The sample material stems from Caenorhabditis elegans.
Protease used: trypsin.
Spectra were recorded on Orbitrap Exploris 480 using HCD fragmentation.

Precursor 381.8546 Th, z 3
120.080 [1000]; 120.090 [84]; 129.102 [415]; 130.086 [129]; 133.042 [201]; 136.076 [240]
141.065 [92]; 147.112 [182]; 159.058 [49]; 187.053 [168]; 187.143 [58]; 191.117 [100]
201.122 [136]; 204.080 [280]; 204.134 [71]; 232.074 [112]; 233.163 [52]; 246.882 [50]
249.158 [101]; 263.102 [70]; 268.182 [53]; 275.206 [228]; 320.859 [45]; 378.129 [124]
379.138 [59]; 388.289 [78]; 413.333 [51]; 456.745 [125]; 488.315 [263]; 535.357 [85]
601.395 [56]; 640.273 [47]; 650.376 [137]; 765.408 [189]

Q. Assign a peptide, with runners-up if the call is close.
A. C[+57.0215]AFDDFIKK
Confidence: very strong, 99%

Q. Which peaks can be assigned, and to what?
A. 147.112 (y1 +K); 275.206 (y2 +K); 388.289 (y3 +I); 535.357 (y4 +F); 268.182 (y4++); 650.376 (y5 +D); 765.408 (y6 +D); 456.745 (y7++ +F); 232.074 (b2 +C[+57.0215]A); 379.138 (b3 +F); 129.102 (y1-H2O); 130.086 (y1-NH3); 133.042 (a1); 204.080 (a2); 263.102 (int FD); 378.129 (int FDD); 120.080 (imm(F))

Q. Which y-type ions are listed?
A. y1, y2, y3, y4, y5, y6 and y7.

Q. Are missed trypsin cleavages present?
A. 1, after K8.